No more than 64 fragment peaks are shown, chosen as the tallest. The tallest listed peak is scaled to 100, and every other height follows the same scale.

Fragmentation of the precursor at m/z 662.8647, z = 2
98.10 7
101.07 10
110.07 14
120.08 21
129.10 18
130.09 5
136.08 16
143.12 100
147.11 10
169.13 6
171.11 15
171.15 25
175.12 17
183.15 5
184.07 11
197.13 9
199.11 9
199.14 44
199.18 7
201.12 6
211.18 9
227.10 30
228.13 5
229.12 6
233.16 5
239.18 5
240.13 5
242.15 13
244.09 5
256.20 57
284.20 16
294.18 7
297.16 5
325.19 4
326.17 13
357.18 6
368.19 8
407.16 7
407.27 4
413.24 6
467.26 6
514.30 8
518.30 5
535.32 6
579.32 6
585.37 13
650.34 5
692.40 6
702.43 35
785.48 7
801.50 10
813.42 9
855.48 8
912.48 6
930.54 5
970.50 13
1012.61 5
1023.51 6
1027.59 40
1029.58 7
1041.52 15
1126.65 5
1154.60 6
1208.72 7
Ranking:
1) (cam)-LLEVYDQLFK: 85%
Theoretical neutral mass: 1323.7075 Da
Explained intensity: 44%
Cleavages seen: 9 of 9
Taxon: Homo sapiens
Observed mass: 1323.715 Da
Order not fixed by the main ion series: none
What each peak is: 101.07 imm(Q), 120.08 imm(F), 129.10 y1-H2O, 130.09 y1-NH3, 136.08 imm(Y), 143.12 a1, 147.11 y1, 171.11 b1, 256.20 a2, 284.20 b2, 294.18 y2, 357.18 internal-DQL, 407.16 internal-YDQ, 407.27 y3, 413.24 b3, 518.30 y4-NH3, 535.32 y4, 650.34 y5, 813.42 y6, 912.48 y7, 1023.51 y8-H2O, 1041.52 y8, 1154.60 y9

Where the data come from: Organism: Homo sapiens. Recorded for this sample: strain: HEK293T; material: cells; treatment: paclitaxel (mitotic arrest); time: mitosis; medium: DMEM with 10% fetal bovine serum; extract: anti-FLAG immunoprecipitation, in-gel digest. Digestion enzyme: trypsin. How were the spectra acquired? On Q Exactive HF, using HCD.